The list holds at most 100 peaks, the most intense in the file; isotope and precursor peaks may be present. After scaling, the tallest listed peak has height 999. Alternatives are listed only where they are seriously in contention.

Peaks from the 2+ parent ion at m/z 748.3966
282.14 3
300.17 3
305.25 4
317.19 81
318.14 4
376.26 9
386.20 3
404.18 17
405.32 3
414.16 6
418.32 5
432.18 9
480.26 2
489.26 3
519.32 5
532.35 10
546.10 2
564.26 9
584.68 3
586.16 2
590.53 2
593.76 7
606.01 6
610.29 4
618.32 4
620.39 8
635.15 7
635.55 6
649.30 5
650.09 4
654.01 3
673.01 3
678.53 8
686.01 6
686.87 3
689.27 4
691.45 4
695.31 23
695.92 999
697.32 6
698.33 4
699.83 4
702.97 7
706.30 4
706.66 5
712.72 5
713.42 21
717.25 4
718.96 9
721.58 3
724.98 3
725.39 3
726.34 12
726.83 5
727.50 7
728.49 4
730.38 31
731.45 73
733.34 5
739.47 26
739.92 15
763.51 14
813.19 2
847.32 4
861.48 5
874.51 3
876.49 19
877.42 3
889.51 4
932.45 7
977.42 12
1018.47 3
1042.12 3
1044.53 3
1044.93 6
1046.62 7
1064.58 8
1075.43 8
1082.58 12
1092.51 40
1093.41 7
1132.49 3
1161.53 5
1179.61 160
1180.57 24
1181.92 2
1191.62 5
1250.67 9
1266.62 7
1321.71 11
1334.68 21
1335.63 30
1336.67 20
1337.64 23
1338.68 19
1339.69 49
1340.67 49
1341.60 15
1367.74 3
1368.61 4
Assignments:
317.19	y3
739.47	prec-H2O^2+
1092.51	y10
1093.41	y10 isotope
1179.61	b8
1180.57	b8 isotope
Potential peptides:
#1 [TMTpro]-VC[Carbamidomethyl]AQITSDAAR (high, 99%)
Modifications: a TMTpro tag on the N-terminus and carbamidomethylation on C2
Theoretical neutral mass: 1494.7785 Da
Error: +0.1 ppm
Intensity explained: 16%
Bonds covered: 2 of 10
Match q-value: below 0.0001
From protein: Putative secreted protein (KY5_0310c, A0A291Q1F6)
Protein positions: 521-531
Taxon: Streptomyces formicae
Neutral mass: 1494.779 Da

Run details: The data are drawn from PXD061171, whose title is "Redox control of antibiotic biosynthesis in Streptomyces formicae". The sample under study is from Streptomyces formicae. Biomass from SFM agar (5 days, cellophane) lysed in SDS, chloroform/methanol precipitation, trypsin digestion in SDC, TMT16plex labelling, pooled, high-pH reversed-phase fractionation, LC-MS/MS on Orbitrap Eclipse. Digestion protease: trypsin. MS instrument: Orbitrap Eclipse | fragmentation: CID. Fragment tolerance: 0.5 m/z.